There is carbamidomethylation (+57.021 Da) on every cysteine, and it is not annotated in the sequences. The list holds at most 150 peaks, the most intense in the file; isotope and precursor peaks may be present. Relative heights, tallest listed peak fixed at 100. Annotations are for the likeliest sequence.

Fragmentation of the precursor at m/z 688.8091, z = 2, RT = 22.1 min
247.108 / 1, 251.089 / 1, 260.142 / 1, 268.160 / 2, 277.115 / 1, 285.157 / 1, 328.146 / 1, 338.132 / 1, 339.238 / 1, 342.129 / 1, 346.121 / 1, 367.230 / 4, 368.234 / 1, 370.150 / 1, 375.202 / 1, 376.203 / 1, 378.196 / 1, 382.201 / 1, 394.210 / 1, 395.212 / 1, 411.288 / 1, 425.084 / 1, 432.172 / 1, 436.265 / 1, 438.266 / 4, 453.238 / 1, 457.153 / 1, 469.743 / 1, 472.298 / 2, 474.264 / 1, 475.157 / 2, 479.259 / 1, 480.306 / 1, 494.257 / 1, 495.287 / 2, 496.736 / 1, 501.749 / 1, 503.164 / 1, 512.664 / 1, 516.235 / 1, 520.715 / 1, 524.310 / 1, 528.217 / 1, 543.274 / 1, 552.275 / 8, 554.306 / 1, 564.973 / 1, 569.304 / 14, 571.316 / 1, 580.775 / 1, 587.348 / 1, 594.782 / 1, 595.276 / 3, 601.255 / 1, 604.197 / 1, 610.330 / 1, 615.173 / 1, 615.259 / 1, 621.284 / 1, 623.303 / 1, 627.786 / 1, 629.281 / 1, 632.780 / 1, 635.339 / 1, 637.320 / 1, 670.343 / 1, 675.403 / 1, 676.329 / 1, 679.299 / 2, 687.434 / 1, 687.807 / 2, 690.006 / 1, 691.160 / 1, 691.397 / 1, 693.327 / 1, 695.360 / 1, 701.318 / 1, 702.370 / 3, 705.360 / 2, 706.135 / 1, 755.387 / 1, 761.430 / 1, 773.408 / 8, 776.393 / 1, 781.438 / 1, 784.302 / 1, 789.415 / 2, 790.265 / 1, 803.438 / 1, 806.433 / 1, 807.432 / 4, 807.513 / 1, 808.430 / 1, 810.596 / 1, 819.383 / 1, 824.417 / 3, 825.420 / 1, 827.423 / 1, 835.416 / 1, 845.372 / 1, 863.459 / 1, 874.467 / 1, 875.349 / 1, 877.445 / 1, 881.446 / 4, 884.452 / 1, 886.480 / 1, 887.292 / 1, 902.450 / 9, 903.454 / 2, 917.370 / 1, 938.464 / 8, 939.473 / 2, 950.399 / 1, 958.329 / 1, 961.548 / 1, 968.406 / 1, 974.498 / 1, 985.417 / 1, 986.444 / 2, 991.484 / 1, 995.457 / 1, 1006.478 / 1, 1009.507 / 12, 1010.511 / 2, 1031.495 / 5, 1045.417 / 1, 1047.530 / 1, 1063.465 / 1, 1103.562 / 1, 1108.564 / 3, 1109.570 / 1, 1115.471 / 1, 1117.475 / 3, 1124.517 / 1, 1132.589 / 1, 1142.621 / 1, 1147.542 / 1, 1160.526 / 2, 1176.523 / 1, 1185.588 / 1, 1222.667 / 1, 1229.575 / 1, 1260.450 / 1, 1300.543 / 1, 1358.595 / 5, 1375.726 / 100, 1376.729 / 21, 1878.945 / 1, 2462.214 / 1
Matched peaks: 587.35 y5, 702.37 y6 +D, 773.41 y7 +A, 902.45 y8 +E, 1031.50 y9 +E, 1160.53 y10 +E, 580.78 y10^2+, 346.12 b3 +TDE, 475.16 b4 +E, 604.20 b5 +E, 790.27 b7 +AD, 629.28 y11-H2O^2+, 457.15 b4-H2O, 903.45 y8 isotope
Leading candidate: TDEEEADDLIAR
Match confidence: 90%
Molecular formula: C55H89N15O26; Calculated monoisotopic mass: 1375.6103 Da; Error: -4.8 ppm; Explained intensity: 12%; Bonds covered: 6 of 11; From protein: Abscission/NoCut checkpoint regulator (PDIGIT_LOCUS4566, A0A9W4XSU2); Precursor neutral mass: 1375.604 Da; Residues the ladder does not order: T1-D2, D8-R12

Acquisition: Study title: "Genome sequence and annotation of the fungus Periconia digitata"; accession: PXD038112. Organism of origin: Periconia digitata. Recorded for this sample: strain: Y3 (CNCM I-4278); material: mycelium. The protein sample was treated with trypsin for digestion. Note that the instrument was timsTOF Pro.